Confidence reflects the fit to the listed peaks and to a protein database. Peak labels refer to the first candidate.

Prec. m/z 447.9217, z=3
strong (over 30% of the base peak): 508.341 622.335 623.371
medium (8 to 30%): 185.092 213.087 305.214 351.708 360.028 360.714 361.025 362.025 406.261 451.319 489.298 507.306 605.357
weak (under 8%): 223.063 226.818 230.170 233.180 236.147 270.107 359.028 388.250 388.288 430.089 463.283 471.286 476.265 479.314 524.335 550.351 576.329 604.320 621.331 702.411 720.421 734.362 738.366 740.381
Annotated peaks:
| m/z | ion |
|---|---|
| 451.319 | y1 |
| 508.341 | y2 |
| 623.371 | y3 |
| 720.421 | y4 |
| 360.714 | y4 2+ |
| 406.261 | b1 |
| 507.306 | b2 |
| 622.335 | b3 |
| 605.357 | y3-H2O |
| 702.411 | y4-H2O |
| 351.708 | y4-H2O 2+ |
| 489.298 | b2-H2O |
| 604.320 | b3-H2O |
| 479.314 | a2 |
| 185.092 | int DP-CO |
| 213.087 | int DP |
| 270.107 | int PDG |
| 305.214 | whole tag |
Call: (tmtpro)-TTDPDGK(tmtpro) - very high
PTMs: a TMTpro tag on the N-terminus and a TMTpro tag on K7; Elemental formula: C45[13C]14H98N10[15N]4O20; Matched intensity: 75%; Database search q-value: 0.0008; Protein match: Uncharacterized protein (Bd2754, Q6MJM0); Residues: 35-41; Taxon: Bdellovibrio bacteriovorus; Order not fixed by the main ion series: none

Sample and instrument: The specimen is from Bdellovibrio bacteriovorus HD100. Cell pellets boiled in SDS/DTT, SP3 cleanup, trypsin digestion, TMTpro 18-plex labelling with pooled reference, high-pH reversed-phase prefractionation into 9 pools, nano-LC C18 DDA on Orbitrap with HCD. Conditions of this sample: strain: HD100 and K-12 MG1655; material: cell pellet; genotype: wild type; medium: Ca/HEPES buffer. The sample was digested using trypsin. The instrument was Orbitrap Fusion Lumos.